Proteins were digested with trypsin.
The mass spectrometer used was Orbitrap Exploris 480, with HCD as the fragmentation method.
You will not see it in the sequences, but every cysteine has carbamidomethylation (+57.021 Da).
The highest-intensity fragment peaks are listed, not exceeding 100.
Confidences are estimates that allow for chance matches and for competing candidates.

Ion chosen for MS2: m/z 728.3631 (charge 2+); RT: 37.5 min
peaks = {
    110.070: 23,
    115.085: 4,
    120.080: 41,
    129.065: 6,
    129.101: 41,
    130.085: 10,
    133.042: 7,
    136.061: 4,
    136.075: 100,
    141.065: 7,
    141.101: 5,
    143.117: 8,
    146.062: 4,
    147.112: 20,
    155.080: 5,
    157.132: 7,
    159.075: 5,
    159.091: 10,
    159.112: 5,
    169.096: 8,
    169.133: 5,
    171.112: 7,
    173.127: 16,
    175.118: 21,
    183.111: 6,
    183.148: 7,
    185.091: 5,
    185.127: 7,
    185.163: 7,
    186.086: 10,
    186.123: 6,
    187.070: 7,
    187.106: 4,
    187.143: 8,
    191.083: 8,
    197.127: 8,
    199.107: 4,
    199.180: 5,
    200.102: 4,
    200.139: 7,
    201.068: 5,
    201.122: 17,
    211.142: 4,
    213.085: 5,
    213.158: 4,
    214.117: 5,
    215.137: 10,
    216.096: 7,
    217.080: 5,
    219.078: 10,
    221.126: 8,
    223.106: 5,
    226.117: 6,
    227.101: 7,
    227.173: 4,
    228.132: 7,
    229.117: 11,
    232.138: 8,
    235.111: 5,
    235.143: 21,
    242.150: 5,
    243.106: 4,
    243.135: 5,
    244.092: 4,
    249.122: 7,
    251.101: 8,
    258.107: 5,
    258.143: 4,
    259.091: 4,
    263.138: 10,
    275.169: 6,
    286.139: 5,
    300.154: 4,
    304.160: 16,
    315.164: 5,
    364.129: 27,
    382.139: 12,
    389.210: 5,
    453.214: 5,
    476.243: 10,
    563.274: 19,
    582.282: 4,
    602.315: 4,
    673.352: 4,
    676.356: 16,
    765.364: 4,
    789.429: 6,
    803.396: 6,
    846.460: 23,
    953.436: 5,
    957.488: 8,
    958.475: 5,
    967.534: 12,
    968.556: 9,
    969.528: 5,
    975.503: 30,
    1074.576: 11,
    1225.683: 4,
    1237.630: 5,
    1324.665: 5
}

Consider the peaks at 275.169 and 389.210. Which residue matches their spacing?
The peaks are 114.041 apart, matching asparagine (N) with residue mass 114.043.

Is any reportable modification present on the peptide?
Negative.

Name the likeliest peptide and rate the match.
1) MSYVEGLLSSNQK | secure

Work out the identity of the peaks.
y1-H2O (129.10), y1-NH3 (130.09), imm(Y) (136.08), y1 (147.11), a2 (191.08), b2-H2O (201.07), b2 (219.08), y2-NH3 (258.14), y2 (275.17), internal VEG (286.14), internal EGL (300.15), b3-H2O (364.13), b3 (382.14), y3 (389.21), y4 (476.24), y5 (563.27), y6 (676.36), y8 (846.46), y9-H2O (957.49), y9-NH3 (958.48), y9 (975.50), y10 (1074.58), y11 (1237.63), y12 (1324.67)

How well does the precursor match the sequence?
The theoretical value, m/z 728.3610, yields a relative error of +2.8 ppm.

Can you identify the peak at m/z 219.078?
m/z 219.078 is labelled b2, which refers to the first 2 residues (MS), charge 1+.